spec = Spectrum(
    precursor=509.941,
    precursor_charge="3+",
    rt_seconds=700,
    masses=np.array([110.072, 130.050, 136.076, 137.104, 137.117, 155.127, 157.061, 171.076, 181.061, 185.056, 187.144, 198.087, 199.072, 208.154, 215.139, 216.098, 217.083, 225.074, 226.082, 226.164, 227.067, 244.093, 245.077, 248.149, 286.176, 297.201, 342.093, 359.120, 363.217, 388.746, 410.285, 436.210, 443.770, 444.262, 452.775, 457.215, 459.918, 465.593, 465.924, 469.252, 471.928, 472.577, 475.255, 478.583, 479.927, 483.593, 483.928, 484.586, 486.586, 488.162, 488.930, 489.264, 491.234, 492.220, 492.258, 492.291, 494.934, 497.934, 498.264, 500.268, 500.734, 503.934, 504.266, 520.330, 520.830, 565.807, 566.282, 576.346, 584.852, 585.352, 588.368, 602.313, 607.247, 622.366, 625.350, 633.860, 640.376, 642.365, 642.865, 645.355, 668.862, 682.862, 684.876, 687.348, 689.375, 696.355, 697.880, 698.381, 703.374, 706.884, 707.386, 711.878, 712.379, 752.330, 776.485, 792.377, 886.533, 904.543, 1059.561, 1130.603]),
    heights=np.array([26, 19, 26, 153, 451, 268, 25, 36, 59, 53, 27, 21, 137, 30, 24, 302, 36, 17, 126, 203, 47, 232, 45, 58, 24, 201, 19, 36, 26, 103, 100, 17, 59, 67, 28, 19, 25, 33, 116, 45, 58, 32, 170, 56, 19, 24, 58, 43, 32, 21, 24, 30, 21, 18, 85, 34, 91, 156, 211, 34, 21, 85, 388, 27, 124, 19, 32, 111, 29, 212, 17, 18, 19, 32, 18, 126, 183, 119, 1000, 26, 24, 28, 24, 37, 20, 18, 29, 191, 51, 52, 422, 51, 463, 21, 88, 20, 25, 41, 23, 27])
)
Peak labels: y1-H2O (137.117); y1 (155.127); internal TI-CO (187.144); y2-H2O (208.154); internal TI (215.139); a2 (216.098); internal ED-CO (217.083); b2-H2O (226.082); y2 (226.164); b2-NH3 (227.067); b2 (244.093); internal ED (245.077); internal TIA (286.176); y3 (297.201); b3-NH3 (342.093); b3 (359.120); y7^2 (388.746); y4 (410.285); b7-NH3^2 (436.210); y8-H2O^2 (443.770); y8-NH3^2 (444.262); y8^2 (452.775); y12^3 (471.928); b4 (488.162); b8-NH3^2 (500.734); parent-H2O^3 (503.934); parent-NH3^3 (504.266); y9^2 (520.830); y10-H2O^2 (576.346); y10^2 (585.352); b5-NH3 (607.247); y6-H2O (622.366); y11-H2O^2 (633.860); y6 (640.376); y11^2 (642.865); b12^2 (687.348); y12-H2O^2 (698.381); y12^2 (707.386); b6 (752.330); y7 (776.485); y8-H2O (886.533); y8 (904.543)
Rank 1: NEDEK(+8)QK(+8)ETIAAK(+8)
Certainty: 99%
Chemical formula: C44[13C]18H106N12[15N]6O25
Share of listed intensity explained: 64%
Bond coverage: 11 of 12
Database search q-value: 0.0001
Neutral mass: 1526.801 Da
Residues whose order the peaks leave open: E8-T9

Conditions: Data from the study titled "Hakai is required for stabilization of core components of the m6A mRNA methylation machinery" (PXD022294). Sample source (organism): Drosophila melanogaster. The sample: strain: S2R+; material: cells; silac mix: Hakai knockdown (heavy) vs lacZ control knockdown (light), forward. The protease used was trypsin. Precursors were fragmented using HCD; instrument: Q Exactive Plus.